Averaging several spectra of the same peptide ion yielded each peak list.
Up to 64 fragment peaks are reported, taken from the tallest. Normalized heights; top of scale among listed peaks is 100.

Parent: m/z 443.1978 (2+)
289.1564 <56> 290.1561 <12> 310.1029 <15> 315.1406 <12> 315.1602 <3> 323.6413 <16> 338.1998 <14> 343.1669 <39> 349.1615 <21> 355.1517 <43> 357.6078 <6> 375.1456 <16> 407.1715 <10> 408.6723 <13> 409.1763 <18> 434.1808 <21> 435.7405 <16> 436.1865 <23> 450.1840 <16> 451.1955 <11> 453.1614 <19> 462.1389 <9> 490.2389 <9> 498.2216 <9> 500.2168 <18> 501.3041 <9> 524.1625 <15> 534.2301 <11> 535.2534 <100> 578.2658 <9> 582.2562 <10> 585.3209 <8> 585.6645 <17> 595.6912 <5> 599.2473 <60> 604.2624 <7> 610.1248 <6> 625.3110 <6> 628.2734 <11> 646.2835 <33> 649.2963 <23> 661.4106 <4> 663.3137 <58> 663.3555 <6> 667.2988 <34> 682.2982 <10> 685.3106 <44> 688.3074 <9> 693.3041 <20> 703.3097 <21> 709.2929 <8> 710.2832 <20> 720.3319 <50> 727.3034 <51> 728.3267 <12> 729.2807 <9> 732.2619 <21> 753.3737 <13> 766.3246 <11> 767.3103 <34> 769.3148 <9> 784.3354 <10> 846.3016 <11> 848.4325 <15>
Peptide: TGQYM[+15.9949]NR
How sure: 99%
Theoretical neutral mass: 884.3811 Da
Annotation:
289.1564 <56>(y2+) 290.1561 <12>(y2+ M+1) 310.1029 <15>(unassigned) 315.1406 <12>(unassigned) 315.1602 <3>(unassigned) 323.6413 <16>(unassigned) 338.1998 <14>(unassigned) 343.1669 <39>(unassigned) 349.1615 <21>(unassigned) 355.1517 <43>(unassigned) 357.6078 <6>(unassigned) 375.1456 <16>(unassigned) 407.1715 <10>(unassigned) 408.6723 <13>(unassigned) 409.1763 <18>(unassigned) 434.1808 <21>(precursor-H2O++) 435.7405 <16>(unassigned) 436.1865 <23>(y3+) 450.1840 <16>(b4+) 451.1955 <11>(b4+ M+1) 453.1614 <19>(unassigned) 462.1389 <9>(unassigned) 490.2389 <9>(unassigned) 498.2216 <9>(unassigned) 500.2168 <18>(unassigned) 501.3041 <9>(unassigned) 524.1625 <15>(unassigned) 534.2301 <11>(unassigned) 535.2534 <100>(y4-CH4SO+) 578.2658 <9>(unassigned) 582.2562 <10>(unassigned) 585.3209 <8>(unassigned) 585.6645 <17>(unassigned) 595.6912 <5>(unassigned) 599.2473 <60>(y4+) 604.2624 <7>(unassigned) 610.1248 <6>(unassigned) 625.3110 <6>(unassigned) 628.2734 <11>(unassigned) 646.2835 <33>(unassigned) 649.2963 <23>(unassigned) 661.4106 <4>(unassigned) 663.3137 <58>(y5-CH4SO+) 663.3555 <6>(unassigned) 667.2988 <34>(unassigned) 682.2982 <10>(unassigned) 685.3106 <44>(unassigned) 688.3074 <9>(unassigned) 693.3041 <20>(unassigned) 703.3097 <21>(unassigned) 709.2929 <8>(unassigned) 710.2832 <20>(y5-NH3+) 720.3319 <50>(y6-CH4SO+) 727.3034 <51>(y5+) 728.3267 <12>(unassigned) 729.2807 <9>(unassigned) 732.2619 <21>(unassigned) 753.3737 <13>(unassigned) 766.3246 <11>(unassigned) 767.3103 <34>(y6-NH3+) 769.3148 <9>(unassigned) 784.3354 <10>(y6+) 846.3016 <11>(unassigned) 848.4325 <15>(unassigned)

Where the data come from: The sample under study is from Zea mays. Fragmentation | CID.